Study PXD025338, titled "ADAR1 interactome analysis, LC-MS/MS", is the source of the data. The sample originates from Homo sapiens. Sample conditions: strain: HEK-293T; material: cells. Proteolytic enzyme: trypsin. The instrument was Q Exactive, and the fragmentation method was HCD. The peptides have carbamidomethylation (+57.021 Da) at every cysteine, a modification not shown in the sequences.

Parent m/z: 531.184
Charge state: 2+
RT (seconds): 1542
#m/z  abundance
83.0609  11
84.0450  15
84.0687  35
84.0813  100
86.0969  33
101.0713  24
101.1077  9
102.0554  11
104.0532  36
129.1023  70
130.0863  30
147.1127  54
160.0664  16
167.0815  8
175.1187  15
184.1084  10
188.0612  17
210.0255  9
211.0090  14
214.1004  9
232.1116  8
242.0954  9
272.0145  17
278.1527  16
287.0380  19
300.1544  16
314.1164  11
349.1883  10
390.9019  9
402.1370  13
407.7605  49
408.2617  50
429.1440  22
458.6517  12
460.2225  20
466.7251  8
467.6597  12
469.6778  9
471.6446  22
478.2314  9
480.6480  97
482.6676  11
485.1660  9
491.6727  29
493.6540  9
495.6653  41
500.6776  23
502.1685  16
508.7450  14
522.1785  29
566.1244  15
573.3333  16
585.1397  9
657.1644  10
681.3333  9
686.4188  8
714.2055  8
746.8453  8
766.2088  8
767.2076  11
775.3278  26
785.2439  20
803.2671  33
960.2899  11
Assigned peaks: 147.1127 = y1; 278.1527 = y2; 349.1883 = y3; 478.2314 = y4; 129.1023 = y1-H2O; 130.0863 = y1-NH3; 460.2225 = y4-H2O; 714.2055 = y6-NH3; 785.2439 = y7-NH3; 242.0954 = b2-H2O; 314.1164 = b3-NH3; 566.1244 = b5-H2O; 766.2088 = b7-H2O; 101.0713 = a1; 232.1116 = a2; 522.1785 = precursor-H2O(2+); 84.0450 = imm. E-H2O; 84.0813 = imm. K-NH3; 101.1077 = imm. K; 102.0554 = imm. E; 104.0532 = imm. M
Top candidate: QMAAEEAMK + an iron(III) ion in place of three protons (+52.911 Da) (site open) (probable)
Measured neutral mass: 1060.353 Da